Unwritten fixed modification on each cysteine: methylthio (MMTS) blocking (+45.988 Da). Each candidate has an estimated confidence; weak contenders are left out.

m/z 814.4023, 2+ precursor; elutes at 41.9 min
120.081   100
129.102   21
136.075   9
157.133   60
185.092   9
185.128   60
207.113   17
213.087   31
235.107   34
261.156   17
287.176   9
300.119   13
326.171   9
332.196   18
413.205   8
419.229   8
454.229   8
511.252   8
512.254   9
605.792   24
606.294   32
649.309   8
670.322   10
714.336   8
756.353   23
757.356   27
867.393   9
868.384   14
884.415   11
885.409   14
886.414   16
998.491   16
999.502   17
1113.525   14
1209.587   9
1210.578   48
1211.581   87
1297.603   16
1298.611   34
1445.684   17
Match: ALFSPDIQSGTSYNK
Match confidence: confident
Competing matches: none in contention
Mods: none
Intensity explained: 47%
Backbone bonds with an ion: 7 of 14
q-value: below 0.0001
Species: Diaphorina citri
Labelled peaks: imm F 120.081 | b2 185.128 | a2 157.133 | y7 756.353 | y1-H2O 129.102 | b3 332.196 | y2 261.156 | b10-H2O 13C 999.502 | b10-H2O 998.491 | internal SPD 300.119 | y8 884.415 | y11 1209.587 | imm Y 136.075 | y8-NH3 867.393 | internal PDI 326.171 | y4 511.252 | b4 419.229 | internal PDIQ 454.229 | internal SPDI 413.205

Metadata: Source organism: Diaphorina citri. The enzyme used for digestion was trypsin. Measurements were performed with Q Exactive as the instrument.